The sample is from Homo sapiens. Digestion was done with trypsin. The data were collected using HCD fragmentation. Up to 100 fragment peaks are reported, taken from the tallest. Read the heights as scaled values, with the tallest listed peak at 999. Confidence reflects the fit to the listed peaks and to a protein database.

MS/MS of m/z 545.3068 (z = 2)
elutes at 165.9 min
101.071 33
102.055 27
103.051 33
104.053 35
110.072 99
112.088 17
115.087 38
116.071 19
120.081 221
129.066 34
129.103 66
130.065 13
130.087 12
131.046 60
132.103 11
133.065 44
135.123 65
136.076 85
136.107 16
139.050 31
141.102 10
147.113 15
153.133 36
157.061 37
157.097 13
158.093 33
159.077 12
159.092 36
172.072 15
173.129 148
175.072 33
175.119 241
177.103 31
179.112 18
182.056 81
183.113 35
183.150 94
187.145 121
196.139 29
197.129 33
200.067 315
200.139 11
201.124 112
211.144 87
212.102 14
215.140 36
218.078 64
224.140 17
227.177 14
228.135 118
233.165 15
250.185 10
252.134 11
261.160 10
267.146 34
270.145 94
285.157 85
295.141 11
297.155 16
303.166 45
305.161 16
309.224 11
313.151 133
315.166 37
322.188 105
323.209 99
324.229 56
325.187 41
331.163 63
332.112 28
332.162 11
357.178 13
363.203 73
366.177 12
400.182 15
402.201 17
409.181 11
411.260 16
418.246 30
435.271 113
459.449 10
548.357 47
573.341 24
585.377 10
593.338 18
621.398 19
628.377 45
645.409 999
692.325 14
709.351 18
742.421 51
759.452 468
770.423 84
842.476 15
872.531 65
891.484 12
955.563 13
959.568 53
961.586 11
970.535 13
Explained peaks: 175.12 -> y1, 322.19 -> y2, 435.27 -> y3, 548.36 -> y4, 645.41 -> y5, 323.21 -> y5(2+), 759.45 -> y6, 872.53 -> y7, 959.57 -> y8, 131.05 -> b1, 218.08 -> b2, 331.16 -> b3, 158.09 -> y1-17, 305.16 -> y2-17, 418.25 -> y3-17, 628.38 -> y5-17, 742.42 -> y6-17, 200.07 -> b2-18, 313.15 -> b3-18, 103.05 -> a1, 303.17 -> a3, 173.13 -> SL-28 internal, 183.11 -> SL-18 internal, 183.15 -> PI-28 internal, 200.14 -> LN-28 internal, 201.12 -> SL internal, 211.14 -> PI internal, 212.10 -> NP internal, 227.18 -> IL internal, 228.14 -> LN internal, 233.17 -> LF-28 internal, 261.16 -> LF internal, 297.16 -> SLN-18 internal, 315.17 -> SLN internal, 324.23 -> PIL internal, 325.19 -> LNP internal, 112.09 -> imm R-17, 120.08 -> imm F
Best candidate: (+43.01)-SSLNPILFR
Posterior probability: 0.99
Alternatives: none
Mods: carbamylation on the N-terminus | Monoisotopic mass: 1088.5978 Da | Precursor mass error: +1.1 ppm | Bond coverage: 8 of 8 | From protein: Dolichyl-diphosphooligosaccharide--protein glycosyltransferase 48 kDa subunit (DDOST, P39656) | Species: Homo sapiens | Precursor neutral mass: 1088.599 Da | Order taken from the database: none